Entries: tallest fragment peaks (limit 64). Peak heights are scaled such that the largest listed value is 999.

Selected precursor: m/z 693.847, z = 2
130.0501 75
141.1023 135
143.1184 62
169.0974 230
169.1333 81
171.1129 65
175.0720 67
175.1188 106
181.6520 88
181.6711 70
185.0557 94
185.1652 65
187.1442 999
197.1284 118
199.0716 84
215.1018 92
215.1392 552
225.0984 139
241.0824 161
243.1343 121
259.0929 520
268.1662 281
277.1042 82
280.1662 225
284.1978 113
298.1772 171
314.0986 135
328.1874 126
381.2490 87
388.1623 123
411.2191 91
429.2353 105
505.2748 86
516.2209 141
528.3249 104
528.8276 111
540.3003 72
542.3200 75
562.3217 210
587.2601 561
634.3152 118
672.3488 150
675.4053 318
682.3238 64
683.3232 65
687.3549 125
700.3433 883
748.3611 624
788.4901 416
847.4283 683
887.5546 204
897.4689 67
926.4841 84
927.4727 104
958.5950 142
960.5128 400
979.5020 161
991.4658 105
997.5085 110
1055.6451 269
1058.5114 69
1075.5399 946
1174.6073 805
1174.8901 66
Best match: SHYQAIPVTIEE 0.99
Modified residues: none | Calculated mass: 1385.6827 Da | Matched intensity: 27% | Species: Mycobacterium tuberculosis
Fragment annotation: y1-18 at 130.0501, b2 at 225.0984, y2-18 at 259.0929, y2 at 277.1042, int PVT-18 at 280.1662, int PVT at 298.1772, int AIPV at 381.2490, b3 at 388.1623, b4 at 516.2209, int PVTIE at 540.3003, b5 at 587.2601, a6 at 672.3488, b6-18 at 682.3238, b6-17 at 683.3232, y6 at 687.3549, b6 at 700.3433, b9-18 at 979.5020, b9 at 997.5085
Further peaks fit a co-eluting peptide: DSEPAVILTTAAAK (2+), giving y6 at 562.3217, y7 at 675.4053, y8 at 788.4901, y9 at 887.5546, b9 at 926.4841, y10 at 958.5950, y11 at 1055.6451

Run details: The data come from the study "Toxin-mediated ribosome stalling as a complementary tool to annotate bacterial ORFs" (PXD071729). Species of origin: Mycobacterium tuberculosis H37Rv. Protease used: trypsin. The experiment used Orbitrap Eclipse as its mass spectrometer.